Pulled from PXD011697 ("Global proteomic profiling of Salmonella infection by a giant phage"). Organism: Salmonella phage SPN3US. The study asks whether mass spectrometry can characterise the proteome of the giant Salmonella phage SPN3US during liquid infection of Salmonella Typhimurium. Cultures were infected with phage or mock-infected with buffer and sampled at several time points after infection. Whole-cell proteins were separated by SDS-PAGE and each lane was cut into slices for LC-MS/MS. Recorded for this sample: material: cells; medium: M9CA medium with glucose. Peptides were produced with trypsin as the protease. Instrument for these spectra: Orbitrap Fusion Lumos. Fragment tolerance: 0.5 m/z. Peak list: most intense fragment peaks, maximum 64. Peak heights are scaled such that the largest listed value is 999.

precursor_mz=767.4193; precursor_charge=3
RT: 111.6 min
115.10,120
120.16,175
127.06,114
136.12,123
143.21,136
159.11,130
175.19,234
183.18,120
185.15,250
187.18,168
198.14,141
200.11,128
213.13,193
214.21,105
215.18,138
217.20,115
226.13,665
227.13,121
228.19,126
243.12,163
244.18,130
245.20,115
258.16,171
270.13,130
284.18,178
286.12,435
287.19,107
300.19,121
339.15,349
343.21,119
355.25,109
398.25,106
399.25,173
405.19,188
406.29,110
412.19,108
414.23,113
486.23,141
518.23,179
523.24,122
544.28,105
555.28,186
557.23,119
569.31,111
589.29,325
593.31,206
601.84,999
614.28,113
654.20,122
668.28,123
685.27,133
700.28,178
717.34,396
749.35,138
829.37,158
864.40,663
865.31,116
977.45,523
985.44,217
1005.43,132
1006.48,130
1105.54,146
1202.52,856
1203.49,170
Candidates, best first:
1. VWLSAQSGVGIPQLFQALTER 99%
Modified residues: none; Elemental formula: C105H166N28O30; Calculated mass: 2299.2325 Da; Backbone bonds with an ion: 16 of 20; Observed mass: 2299.236 Da; Order taken from the database: V1-W2, S7-G8, V9-G10, T19-E20
Peak labels: [(601.84, "y10 2+"), (1202.52, "y10"), (864.40, "y7"), (977.45, "y8"), (286.12, "b2"), (717.34, "y6"), (589.29, "y5"), (175.19, "y1"), (985.44, "b10"), (405.19, "y3"), (518.23, "y4"), (700.28, "y6-NH3"), (120.16, "imm(F)"), (399.25, "b3"), (258.16, "a2"), (1203.49, "y10 iso1"), (829.37, "b8"), (1105.54, "y9"), (486.23, "b4"), (685.27, "b6"), (159.11, "imm(W)"), (668.28, "b6-NH3"), (557.23, "b5"), (865.31, "y7 iso1")]